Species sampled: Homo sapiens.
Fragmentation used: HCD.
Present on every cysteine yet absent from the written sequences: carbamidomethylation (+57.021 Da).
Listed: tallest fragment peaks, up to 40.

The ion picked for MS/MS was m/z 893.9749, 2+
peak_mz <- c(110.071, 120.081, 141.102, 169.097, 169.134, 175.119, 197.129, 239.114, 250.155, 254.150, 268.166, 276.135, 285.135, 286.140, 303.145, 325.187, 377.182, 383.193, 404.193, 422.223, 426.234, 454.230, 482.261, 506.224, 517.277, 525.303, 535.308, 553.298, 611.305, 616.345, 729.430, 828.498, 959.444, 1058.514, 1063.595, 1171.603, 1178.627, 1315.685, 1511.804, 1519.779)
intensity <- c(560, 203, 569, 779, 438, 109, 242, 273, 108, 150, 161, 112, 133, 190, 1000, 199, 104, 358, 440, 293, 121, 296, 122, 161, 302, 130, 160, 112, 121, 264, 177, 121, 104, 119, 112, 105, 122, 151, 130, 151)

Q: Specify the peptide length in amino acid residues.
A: 16 residues in total.

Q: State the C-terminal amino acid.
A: F = phenylalanine.

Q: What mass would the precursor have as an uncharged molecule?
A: 1785.935 Da; that is (m/z − 1.00728) times 2.

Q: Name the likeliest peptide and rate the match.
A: APVGEVENYVIVLTHF [confident]

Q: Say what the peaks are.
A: 303.15 -> y2, 169.10 -> b2, 141.10 -> a2, 110.07 -> imm. H, 404.19 -> y3, 169.13 -> internal-PV-CO, 383.19 -> internal-PVGE, 517.28 -> y4, 454.23 -> b5, 239.11 -> internal-TH, 616.35 -> y5, 197.13 -> internal-PV, 120.08 -> imm. F, 325.19 -> b4, 286.14 -> internal-VGE, 729.43 -> y6, 506.22 -> internal-VENY, 268.17 -> b3, 1519.78 -> y13, 254.15 -> internal-PVG, 285.14 -> y2-H2O, 525.30 -> a6, 482.26 -> internal-PVGEV, 426.23 -> a5, 611.31 -> internal-PVGEVE, 828.50 -> y7, 1058.51 -> b10, 553.30 -> b6, 250.16 -> b3-H2O, 1171.60 -> b11, 959.44 -> b9, 377.18 -> internal-NYV

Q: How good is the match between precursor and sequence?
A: Theory gives m/z 893.9723; the error is then +2.9 ppm.

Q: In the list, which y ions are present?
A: y2, y3, y4, y5, y6, y7 and y13.